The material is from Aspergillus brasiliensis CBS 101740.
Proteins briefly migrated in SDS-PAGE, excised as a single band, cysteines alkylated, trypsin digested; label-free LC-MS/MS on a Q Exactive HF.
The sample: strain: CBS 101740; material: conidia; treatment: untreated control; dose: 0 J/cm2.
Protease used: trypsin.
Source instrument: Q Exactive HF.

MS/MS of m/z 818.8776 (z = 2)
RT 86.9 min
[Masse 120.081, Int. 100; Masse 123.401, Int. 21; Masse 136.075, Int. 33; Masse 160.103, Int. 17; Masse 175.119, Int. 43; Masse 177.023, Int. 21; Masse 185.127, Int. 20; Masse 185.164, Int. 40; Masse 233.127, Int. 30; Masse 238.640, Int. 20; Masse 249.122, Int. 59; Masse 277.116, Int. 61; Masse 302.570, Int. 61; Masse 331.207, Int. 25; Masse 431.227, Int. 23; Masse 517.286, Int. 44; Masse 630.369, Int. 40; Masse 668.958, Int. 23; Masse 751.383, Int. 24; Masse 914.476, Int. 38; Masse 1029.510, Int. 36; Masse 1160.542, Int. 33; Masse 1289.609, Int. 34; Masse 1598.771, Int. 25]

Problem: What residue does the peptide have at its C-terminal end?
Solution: Arginine [R].

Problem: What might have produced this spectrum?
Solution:
1. FEAEMDNFFALFR (99%)

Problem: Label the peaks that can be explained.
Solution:
175.119 → y1
914.476 → y7
1029.510 → y8
1160.542 → y9
1289.609 → y10
277.116 → b2
249.122 → a2
185.127 → int. AL
120.081 → imm(F)

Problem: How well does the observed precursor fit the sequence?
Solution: +0.9 ppm, based on a calculated m/z of 818.8769.

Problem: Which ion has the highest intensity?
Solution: The ion at m/z 120.081 is imm(F), corresponding to the immonium ion of phenylalanine.